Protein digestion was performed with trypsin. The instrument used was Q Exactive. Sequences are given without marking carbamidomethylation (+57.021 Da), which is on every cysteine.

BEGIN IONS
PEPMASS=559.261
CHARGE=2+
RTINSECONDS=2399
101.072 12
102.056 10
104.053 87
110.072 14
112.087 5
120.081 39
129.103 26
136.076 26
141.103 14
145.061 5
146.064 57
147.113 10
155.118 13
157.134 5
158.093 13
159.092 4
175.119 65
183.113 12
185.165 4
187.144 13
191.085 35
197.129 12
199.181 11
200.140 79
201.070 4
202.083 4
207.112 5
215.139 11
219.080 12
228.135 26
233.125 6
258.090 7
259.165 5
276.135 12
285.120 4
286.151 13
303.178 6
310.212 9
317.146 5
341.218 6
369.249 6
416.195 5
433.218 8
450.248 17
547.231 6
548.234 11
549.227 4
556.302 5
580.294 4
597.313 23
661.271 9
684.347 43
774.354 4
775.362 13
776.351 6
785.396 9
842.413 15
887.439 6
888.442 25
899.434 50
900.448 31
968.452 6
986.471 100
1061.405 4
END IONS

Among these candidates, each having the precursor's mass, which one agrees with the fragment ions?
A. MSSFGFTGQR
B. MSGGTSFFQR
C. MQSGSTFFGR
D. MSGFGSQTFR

Option B, MSGGTSFFQR. The b and y ion matches total 5 for A, 10 for B, 2 for C and 5 for D.

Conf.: very high, 99%
Fragment matches:
  101.072 imm(Q)
  104.053 imm(M)
  112.087 imm(R-NH3)
  120.081 imm(F)
  145.061 internal SG
  158.093 y1-NH3
  175.119 y1
  191.085 a2
  201.070 b2-H2O
  202.083 internal SGG
  219.080 b2
  258.090 b3-H2O
  276.135 internal FQ
  286.151 y2-NH3
  303.178 y2
  433.218 y3-NH3
  450.248 y3
  580.294 y4-NH3
  597.313 y4
  684.347 y5
  785.396 y6
  842.413 y7
  899.434 y8
  968.452 y9-H2O
  986.471 y9